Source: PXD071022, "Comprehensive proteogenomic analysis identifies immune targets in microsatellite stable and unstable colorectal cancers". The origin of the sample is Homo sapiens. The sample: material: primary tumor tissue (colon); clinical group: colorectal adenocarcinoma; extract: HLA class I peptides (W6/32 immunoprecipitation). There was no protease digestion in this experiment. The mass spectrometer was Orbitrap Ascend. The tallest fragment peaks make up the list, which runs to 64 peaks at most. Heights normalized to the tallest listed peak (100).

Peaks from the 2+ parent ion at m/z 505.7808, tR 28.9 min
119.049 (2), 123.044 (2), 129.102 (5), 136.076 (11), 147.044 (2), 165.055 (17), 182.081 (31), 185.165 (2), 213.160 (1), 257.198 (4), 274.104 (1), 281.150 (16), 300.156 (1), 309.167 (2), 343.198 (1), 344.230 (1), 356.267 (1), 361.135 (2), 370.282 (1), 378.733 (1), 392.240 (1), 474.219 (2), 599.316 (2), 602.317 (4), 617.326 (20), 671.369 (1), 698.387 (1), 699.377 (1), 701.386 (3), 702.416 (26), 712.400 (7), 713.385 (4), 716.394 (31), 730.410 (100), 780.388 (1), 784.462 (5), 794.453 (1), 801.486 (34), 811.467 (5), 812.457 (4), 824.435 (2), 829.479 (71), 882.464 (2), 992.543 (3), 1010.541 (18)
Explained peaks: 730.410 b7+, 829.479 b8+, 801.486 a8+, 182.081 y1+, 702.416 a7+, 617.326 b6+, 281.150 y2+, 136.076 Imm-Y, 712.400 b7-H2O+, 811.467 b8-H2O+, 713.385 b7-NH3+, 257.198 b2+, 812.457 b8-NH3+, 185.165 int(IV-CO), 882.464 y8+, 361.135 int(SSGE), 599.316 b6-H2O+, 309.167 b6++, 300.156 int(GEI), 213.160 int(IV), 274.104 int(SGE), 344.230 b3+
Rank 1: KKSSGEIVY, 99%
Monoisotopic mass: 1009.5444 Da
Mass error: +2.6 ppm
Intensity explained: 76%
Neutral mass: 1009.547 Da
Order not shown by the fragments: S4-E6